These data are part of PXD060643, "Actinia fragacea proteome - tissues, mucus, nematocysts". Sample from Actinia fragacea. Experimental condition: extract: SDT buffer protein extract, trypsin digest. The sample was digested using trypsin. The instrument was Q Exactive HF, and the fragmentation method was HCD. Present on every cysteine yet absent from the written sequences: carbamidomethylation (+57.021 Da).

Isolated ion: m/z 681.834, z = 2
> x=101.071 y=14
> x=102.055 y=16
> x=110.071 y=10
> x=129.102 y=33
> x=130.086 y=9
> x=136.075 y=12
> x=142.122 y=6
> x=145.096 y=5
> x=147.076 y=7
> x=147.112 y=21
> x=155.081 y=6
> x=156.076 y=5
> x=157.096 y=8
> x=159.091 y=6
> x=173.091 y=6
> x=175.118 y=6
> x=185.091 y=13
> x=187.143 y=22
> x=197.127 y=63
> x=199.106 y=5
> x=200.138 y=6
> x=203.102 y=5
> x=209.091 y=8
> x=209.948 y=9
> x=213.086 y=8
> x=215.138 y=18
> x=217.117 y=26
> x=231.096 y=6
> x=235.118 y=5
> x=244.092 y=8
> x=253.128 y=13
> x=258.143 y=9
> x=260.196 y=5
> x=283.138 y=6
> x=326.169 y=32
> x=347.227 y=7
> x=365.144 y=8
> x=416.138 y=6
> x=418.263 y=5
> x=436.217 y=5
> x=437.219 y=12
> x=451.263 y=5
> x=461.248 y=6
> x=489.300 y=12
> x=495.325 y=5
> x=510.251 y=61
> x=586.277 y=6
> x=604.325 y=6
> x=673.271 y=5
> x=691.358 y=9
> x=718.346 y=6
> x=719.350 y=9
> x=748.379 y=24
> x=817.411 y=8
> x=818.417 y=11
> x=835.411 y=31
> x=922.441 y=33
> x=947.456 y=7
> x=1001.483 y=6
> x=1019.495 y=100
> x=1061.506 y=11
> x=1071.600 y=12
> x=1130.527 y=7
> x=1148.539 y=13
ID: LTEPSSGSDAASIK
Match confidence: probable
Lower-ranked matches: n/a
Elemental formula: C56H95N15O24 | Share of listed intensity explained: 66% | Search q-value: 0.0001 | Source protein: Very long-chain specific acyl-CoA dehydrogenase, mitochondrial (LOC116295518, A0A6P8HV19) | Location: 198-211 | Peptide ends: one end was not made by the enzyme
Explained peaks: [(1019.50, "y11"), (197.13, "b2-H2O"), (510.25, "y11++"), (922.44, "y10"), (129.10, "y1-H2O"), (326.17, "b3-H2O"), (835.41, "y9"), (748.38, "y8"), (187.14, "a2"), (147.11, "y1"), (215.14, "b2"), (102.06, "E immonium"), (185.09, "internal PS"), (1148.54, "y12"), (489.30, "y5"), (691.36, "y7"), (130.09, "y1-NH3"), (157.10, "internal PS-CO"), (213.09, "internal TE-H2O"), (1130.53, "y12-H2O"), (347.23, "y3"), (604.33, "y6"), (1001.48, "y11-H2O"), (231.10, "internal TE"), (418.26, "y4"), (203.10, "internal TE-CO"), (260.20, "y2")]